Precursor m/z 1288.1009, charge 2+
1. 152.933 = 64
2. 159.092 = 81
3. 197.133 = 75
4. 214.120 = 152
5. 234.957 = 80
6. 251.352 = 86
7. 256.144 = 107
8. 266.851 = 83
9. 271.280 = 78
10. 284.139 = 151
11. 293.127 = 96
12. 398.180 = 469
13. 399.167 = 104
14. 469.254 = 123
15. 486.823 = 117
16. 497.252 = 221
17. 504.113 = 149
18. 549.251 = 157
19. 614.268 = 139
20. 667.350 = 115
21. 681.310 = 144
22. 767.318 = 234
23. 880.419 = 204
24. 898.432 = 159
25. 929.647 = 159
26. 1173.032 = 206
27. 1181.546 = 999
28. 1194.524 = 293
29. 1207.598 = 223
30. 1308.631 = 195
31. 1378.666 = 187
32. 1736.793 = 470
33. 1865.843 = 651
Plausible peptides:
  VNPWNVEATGEALNEALSMSDAEK (prob. 0.90)
PTMs: none
Formula: C109H171N29O41S
Monoisotopic mass: 2574.1908 Da
Precursor error: -1.4 ppm
Explained intensity: 72%
Protein match: Probable alpha,alpha-trehalose-phosphate synthase [UDP-forming] 7 (TPS7, Q9LMI0)
Species: Arabidopsis thaliana
Order not shown by the fragments: V1-N2, P3-W4, N5-V6, A8-E11, A12-L13, N14-A16, S18-M19, S20-K24
Annotated peaks:
imm. W: 159.092
b(2): 214.120
internal PW-CO: 256.144
internal PW: 284.139
internal NPW: 398.180
a(4): 469.254
b(4): 497.252
y(5): 549.251
y(13)-NH3²⁺: 681.310
y(7): 767.318
y(8): 880.419
y(22)-NH3²⁺: 1173.032
y(22)²⁺: 1181.546
y(11): 1194.524
y(13): 1378.666
y(17): 1736.793
y(18): 1865.843

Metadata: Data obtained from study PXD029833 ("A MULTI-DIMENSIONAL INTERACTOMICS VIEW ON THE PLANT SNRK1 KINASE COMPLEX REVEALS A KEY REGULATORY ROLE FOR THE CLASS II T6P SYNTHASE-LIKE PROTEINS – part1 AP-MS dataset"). The biological material was derived from Arabidopsis thaliana. The study maps the protein interaction landscape of the plant SnRK1 kinase complex in Arabidopsis. This part holds affinity purification–mass spectrometry runs of GSrhino-tagged SnRK1 subunits and interactors, expressed in cell cultures or seedlings, with some experiments using DSP cross-linking or digitonin. The enzyme used for digestion was trypsin.